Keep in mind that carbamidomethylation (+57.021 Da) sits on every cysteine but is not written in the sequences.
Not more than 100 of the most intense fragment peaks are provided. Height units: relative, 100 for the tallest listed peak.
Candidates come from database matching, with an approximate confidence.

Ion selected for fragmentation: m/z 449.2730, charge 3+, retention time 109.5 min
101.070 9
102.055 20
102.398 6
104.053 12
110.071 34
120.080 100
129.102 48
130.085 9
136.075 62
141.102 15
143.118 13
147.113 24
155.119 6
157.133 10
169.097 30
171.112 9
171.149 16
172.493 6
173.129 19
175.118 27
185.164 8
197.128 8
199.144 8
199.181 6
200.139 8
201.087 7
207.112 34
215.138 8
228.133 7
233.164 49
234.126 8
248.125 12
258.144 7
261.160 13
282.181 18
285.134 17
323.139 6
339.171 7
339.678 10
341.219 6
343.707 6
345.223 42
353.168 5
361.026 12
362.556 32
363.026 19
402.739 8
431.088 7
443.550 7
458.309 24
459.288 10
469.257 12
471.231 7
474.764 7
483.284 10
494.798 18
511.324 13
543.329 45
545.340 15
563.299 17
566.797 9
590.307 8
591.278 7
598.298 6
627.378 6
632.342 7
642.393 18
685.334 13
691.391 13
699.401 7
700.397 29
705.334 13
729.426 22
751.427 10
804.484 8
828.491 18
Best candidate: FLPAILKGIM[Oxidation]AR
Estimated confidence: secure, 99%
Modified residues: oxidation on M10
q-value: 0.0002
Residues the ladder does not order: F1-L2, G8-A11
Peak annotations: 104.053 -> imm. M; 120.080 -> imm. F; 175.118 -> y1; 233.164 -> a2; 261.160 -> b2; 282.181 -> int. LPA; 362.556 -> y10+++; 402.739 -> y7++; 459.288 -> y8++; 494.798 -> y9++; 543.329 -> y10++; 563.299 -> y5; 691.391 -> y6; 804.484 -> y7
Apparently also in the isolation window: AYFHVSPSIGIR/3 at m/z 449.58, with 345.223 -> y3; 458.309 -> y4; 545.340 -> y5; 642.393 -> y6; 705.334 -> b6; 729.426 -> y7; 828.491 -> y8

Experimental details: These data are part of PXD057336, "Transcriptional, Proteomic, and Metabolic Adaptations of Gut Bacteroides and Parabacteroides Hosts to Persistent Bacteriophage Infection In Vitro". Digested with trypsin. Fragment spectra were generated by HCD and measured on Orbitrap Exploris 480.